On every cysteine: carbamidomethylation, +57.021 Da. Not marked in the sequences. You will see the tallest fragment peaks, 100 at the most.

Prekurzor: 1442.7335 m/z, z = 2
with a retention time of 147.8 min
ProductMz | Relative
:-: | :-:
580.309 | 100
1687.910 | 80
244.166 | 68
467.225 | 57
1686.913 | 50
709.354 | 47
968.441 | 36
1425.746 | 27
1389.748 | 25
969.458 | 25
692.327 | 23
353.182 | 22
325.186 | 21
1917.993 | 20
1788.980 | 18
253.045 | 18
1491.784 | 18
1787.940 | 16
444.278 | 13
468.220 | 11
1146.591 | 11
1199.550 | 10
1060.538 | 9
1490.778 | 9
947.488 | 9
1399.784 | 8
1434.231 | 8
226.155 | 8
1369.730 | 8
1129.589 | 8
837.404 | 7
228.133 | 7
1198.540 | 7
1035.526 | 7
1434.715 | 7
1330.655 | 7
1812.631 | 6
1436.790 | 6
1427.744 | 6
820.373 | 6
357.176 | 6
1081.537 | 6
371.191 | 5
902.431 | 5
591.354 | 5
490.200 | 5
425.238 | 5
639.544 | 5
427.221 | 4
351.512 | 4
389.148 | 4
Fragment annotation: y2+ = 244.17 | y4+ = 444.28 | y5+ = 591.35 | y12+ = 1389.75 | y13+ = 1490.78 | y15+ = 1686.91 | y16+ = 1787.94 | b4+ = 353.18 | b5+ = 467.23 | b6+ = 580.31 | b7+ = 709.35 | b8+ = 837.40 | b9+ = 968.44 | b11+ = 1198.54 | y2-H2O+ = 226.16 | b7-NH3+ = 692.33 | b8-NH3+ = 820.37 | a4+ = 325.19 | prec-NH3++ = 1434.23 | LN internal = 228.13 | NLE internal = 357.18 | LEQ internal = 371.19 | EQM internal = 389.15 | ETPV internal = 427.22 | QMET internal = 490.20 | b11+ iso1 = 1199.55 | y15+ iso1 = 1687.91
Candidates:
- (pyro)-QGALNLEQMETPVTPEAMKELFSIPK | confident
Modifications: cyclisation to pyroglutamate on the N-terminus; Precursor error: +4.4 ppm; Explained intensity: 72%; Backbone bonds with an ion: 13 of 25; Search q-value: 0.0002; From protein: phosphoenolpyruvate carboxykinase (GTP) (NEMVEDRAFT_v1g166171, A7S417); Residues: 561-586; Protein's organism: Nematostella vectensis; Order not shown by the fragments: Q1-L4, P12-V13, P15-L21, S23-I24, P25-K26

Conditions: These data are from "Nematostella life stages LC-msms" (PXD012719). The sample was taken from Nematostella vectensis. enzyme=trypsin. Fragmentation was carried out by HCD, with Q Exactive as the instrument.